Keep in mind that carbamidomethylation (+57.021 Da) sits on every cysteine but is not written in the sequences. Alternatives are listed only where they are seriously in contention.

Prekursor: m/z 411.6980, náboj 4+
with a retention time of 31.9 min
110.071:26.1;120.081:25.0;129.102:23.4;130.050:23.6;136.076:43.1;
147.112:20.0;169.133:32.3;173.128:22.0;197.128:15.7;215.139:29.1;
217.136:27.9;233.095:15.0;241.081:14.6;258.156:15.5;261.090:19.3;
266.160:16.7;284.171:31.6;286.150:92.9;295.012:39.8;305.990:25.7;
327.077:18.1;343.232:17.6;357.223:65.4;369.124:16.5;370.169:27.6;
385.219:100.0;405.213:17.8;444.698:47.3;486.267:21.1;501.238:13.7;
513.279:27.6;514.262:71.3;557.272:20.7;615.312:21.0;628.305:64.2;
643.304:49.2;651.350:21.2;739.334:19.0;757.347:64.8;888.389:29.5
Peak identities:
| m/z | ion |
|---|---|
| 147.112 | y1 |
| 284.171 | y2 |
| 513.279 | y4 |
| 628.305 | y5 |
| 757.347 | y6 |
| 888.389 | y7 |
| 444.698 | y7(2+) |
| 501.238 | y8(2+) |
| 286.150 | b2 |
| 385.219 | b3 |
| 514.262 | b4 |
| 643.304 | b5 |
| 129.102 | y1-H2O |
| 266.160 | y2-H2O |
| 739.334 | y6-H2O |
| 370.169 | y6-H2O(2+) |
| 258.156 | a2 |
| 357.223 | a3 |
| 486.267 | a4 |
| 615.312 | a5 |
| 233.095 | ME-CO internal |
| 261.090 | ME internal |
| 110.071 | imm. H |
Candidate sequences:
1. REVEELMEDTQHK | 99%
Modifications: none; Chemical formula: C67H110N20O26S; Theoretical neutral mass: 1642.7621 Da; Precursor error: +0.5 ppm; Intensity explained: 68%; Bond coverage: 10 of 12; Protein match: Dickkopf-related protein 3 (DKK3, Q9UBP4); Measured neutral mass: 1642.763 Da; Residues whose order the peaks leave open: R1-E2, T10-Q11

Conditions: The material is from Homo sapiens. Fragmentation: HCD.